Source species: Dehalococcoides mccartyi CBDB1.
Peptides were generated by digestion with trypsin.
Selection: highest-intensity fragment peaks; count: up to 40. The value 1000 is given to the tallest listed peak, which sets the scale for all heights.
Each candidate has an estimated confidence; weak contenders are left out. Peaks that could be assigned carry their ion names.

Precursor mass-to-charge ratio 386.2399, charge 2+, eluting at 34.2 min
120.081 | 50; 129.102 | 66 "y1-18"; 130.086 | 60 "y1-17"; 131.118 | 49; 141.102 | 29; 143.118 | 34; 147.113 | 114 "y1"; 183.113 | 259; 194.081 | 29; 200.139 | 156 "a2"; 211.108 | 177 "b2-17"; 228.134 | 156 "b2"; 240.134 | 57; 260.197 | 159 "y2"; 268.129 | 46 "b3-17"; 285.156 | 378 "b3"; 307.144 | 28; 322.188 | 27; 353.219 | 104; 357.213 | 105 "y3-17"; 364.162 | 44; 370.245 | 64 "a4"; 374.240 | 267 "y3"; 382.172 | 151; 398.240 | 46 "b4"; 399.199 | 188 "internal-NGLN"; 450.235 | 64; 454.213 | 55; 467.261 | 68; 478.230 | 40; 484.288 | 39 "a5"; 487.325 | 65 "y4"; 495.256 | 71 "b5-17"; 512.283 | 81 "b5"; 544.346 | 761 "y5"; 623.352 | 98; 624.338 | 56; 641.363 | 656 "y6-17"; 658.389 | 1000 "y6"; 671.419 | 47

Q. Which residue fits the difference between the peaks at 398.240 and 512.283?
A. The interval measures 114.043 and matches asparagine (N), residue mass 114.043.

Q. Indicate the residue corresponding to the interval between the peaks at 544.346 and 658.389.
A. Here the gap is 114.043, a match for asparagine (N) with its residue mass of 114.043.

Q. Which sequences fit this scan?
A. LNGLNIK [confident]

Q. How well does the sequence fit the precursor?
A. A theoretical m/z of 386.2398 puts the error at +0.3 ppm.

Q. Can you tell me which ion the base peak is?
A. The peak at m/z 658.389 comes from y6, that is, the last 6 residues (NGLNIK), charge 1+.